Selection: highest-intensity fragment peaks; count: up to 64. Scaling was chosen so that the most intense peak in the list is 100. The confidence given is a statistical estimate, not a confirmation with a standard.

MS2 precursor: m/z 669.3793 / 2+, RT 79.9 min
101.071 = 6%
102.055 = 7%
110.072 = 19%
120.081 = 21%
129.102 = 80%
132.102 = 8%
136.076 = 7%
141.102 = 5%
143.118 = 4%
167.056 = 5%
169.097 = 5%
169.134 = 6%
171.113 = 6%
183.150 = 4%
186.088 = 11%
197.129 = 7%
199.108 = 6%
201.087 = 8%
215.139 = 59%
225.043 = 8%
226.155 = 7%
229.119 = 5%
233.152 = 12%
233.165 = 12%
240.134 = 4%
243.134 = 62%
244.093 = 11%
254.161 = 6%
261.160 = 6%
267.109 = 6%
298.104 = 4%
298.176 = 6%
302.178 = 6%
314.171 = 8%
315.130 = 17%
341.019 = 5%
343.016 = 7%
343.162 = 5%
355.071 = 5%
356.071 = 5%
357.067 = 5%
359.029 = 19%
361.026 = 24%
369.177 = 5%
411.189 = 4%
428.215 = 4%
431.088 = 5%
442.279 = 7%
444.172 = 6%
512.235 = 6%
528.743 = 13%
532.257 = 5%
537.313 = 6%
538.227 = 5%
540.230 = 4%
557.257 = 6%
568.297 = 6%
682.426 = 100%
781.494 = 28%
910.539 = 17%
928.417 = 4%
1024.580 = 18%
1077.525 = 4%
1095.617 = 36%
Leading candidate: LEANEVPRPVTL, probability 0.98
Modifications: none
Theoretical neutral mass: 1336.7351 Da
Matched intensity: 56%
Bond coverage: 7 of 11
Source protein: 28S rRNA (cytosine(4447)-C(5))-methyltransferase (NOP2, P46087)
Neutral mass: 1336.744 Da
Order not shown by the fragments: L1-E2, P7-V10
Interpreted peaks: y1 132.102 | y2 233.152 | y6 682.426 | y7 781.494 | y8 910.539 | y9 1024.580 | y10 1095.617 | b2 243.134 | b3 314.171 | b4 428.215 | b5 557.257 | b4-NH3 411.189 | b5-NH3 540.230 | a2 215.139 | internal VP-CO 169.134 | internal AN 186.088 | internal VP 197.129 | internal EA 201.087 | internal EV 229.119 | internal NE 244.093 | internal PR 254.161 | internal PVT 298.176 | internal EAN 315.130 | internal NEV 343.162 | internal EANE 444.172 | E immonium 102.055

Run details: The sample was taken from Homo sapiens. Experimental condition: strain: HAP1; material: cultured cells; extract: HLA class I immunopeptides (W6/32 immunoprecipitation). No protease digestion was performed before the peptides were measured. Instrument: Q Exactive HF, HCD.